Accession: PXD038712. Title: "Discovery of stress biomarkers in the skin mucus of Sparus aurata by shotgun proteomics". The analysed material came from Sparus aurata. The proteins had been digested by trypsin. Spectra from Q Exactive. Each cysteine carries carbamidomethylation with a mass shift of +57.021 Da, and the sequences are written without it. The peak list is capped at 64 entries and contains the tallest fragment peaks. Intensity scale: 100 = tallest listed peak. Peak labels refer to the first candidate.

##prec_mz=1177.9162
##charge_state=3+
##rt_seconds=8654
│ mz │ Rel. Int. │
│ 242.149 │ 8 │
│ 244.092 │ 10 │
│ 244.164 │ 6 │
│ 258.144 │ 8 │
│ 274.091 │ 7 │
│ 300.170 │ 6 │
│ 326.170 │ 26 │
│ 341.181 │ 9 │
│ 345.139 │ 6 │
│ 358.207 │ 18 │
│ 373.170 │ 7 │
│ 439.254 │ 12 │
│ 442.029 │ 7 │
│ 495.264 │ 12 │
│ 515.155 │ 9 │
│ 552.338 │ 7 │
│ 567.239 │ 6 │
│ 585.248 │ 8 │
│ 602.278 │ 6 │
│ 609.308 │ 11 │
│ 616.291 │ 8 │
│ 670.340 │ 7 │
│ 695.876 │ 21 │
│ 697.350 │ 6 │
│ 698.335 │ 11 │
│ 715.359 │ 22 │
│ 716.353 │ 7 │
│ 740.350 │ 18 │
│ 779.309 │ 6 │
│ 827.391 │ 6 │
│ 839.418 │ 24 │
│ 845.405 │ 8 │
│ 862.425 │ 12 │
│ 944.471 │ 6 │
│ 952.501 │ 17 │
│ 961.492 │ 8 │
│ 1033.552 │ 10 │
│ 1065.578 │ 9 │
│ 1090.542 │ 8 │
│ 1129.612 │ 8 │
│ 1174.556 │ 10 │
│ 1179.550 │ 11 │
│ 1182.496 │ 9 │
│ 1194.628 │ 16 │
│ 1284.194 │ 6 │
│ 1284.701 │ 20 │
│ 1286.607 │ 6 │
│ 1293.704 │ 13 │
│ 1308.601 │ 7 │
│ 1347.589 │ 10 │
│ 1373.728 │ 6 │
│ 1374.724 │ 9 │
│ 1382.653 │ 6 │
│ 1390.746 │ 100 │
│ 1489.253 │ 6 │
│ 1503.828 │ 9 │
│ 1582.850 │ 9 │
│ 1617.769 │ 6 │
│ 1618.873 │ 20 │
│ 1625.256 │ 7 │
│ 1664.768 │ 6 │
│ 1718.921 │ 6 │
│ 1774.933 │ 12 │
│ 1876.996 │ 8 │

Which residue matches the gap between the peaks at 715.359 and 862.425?
A difference of 147.066 is observed; it matches phenylalanine (F), residue mass 147.068.

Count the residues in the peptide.
31 residues in total.

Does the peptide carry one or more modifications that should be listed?
Nope.

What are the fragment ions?
* 358.21 = y3 +PNK
* 495.26 = y4 +H
* 609.31 = y5 +N
* 740.35 = y6 +M
* 839.42 = y7 +V
* 952.50 = y8 +I
* 1065.58 = y9 +I
* 1194.63 = y10 +E
* 1293.70 = y11 +V
* 1390.75 = y12 +P
* 695.88 = y12(2+)
* 1503.83 = y13 +I
* 1618.87 = y14 +D
* 1774.93 = y16 +GV
* 258.14 = b3 +VGT
* 602.28 = b6 +TEN
* 715.36 = b7 +I
* 862.43 = b8 +F
* 961.49 = b9 +V
* 1090.54 = b10 +E
* 1373.73 = y12-NH3
* 341.18 = b4-H2O
* 585.25 = b6-NH3
* 697.35 = b7-H2O
* 698.34 = b7-NH3
* 845.41 = b8-NH3
* 944.47 = b9-NH3
* 244.09 = int EN
* 326.17 = int DIP
* 345.14 = int TEN
* 373.17 = int TGVD
* 439.25 = int IPVE
* 552.34 = int PVEII
* 1374.72 = y12-NH3+i

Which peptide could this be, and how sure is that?
VGTTENIFVECQDYTGVDIPVEIIVMNHPNK
Estimated confidence: high, 90%

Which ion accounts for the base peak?
Ion y12 is the peak at m/z 1390.746: the last 12 residues (PVEIIVMNHPNK), charge 1+.

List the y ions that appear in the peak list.
y3, y4, y5, y6, y7, y8, y9, y10, y11, y12, y13, y14 and y16.